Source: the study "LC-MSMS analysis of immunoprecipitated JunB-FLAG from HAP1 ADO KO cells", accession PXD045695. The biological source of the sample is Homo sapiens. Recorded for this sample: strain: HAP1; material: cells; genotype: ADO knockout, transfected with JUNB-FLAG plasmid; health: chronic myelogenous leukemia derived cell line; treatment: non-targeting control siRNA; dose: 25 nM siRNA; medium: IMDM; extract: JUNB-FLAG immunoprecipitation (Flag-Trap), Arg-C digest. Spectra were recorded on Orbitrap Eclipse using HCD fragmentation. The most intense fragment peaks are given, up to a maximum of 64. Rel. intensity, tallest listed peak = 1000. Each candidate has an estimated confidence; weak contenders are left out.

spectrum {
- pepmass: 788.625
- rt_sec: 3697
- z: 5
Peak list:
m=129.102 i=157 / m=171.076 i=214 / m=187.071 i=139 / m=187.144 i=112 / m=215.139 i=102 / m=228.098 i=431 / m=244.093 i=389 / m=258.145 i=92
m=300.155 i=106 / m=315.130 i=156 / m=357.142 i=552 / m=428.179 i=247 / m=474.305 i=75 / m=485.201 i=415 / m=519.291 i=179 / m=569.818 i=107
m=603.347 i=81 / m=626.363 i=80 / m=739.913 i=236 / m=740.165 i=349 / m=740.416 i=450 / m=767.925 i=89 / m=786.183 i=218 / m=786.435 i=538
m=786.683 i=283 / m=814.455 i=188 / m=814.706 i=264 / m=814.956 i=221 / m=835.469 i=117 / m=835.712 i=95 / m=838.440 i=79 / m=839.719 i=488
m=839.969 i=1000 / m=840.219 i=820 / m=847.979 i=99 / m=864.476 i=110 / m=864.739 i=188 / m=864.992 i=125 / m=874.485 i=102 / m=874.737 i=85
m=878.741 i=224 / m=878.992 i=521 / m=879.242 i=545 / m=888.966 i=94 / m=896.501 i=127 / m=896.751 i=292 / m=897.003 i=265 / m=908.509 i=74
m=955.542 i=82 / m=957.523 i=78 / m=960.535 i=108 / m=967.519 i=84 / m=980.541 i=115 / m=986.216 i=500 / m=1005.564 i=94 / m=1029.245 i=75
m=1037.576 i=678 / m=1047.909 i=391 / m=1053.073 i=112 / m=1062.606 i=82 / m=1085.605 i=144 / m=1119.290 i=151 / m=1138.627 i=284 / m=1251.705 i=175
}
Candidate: [Acetyl]-AGGEAGVTLGQPHLSRQDLTTLDVTKLTPLSHEVISR (0.90)
Mods: acetylation on the N-terminus | Formula: C170H284N50O57 | Intensity explained: 40% | Bond coverage: 17 of 36 | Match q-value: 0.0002 | Measured neutral mass: 3938.089 Da | Order not shown by the fragments: A1-G2, G10-Q11, P12-L19, T20-L22, D23-K26, P29-S31, V34-R37
Peaks accounted for: b2 = 171.076; b3 = 228.098; internal GGE = 244.093; internal GVT = 258.145; internal GGEA = 315.130; b4 = 357.142; b5 = 428.179; y4 = 474.305; b6 = 485.201; y9++ = 519.291; y10++ = 569.818; y5 = 603.347; y11++ = 626.363; y6 = 740.416; y15++ = 847.979; y26+++ = 986.216; y18++ = 1005.564; y9 = 1037.576; y28+++ = 1047.909; y29+++ = 1085.605; y30+++ = 1119.290; y10 = 1138.627; y11 = 1251.705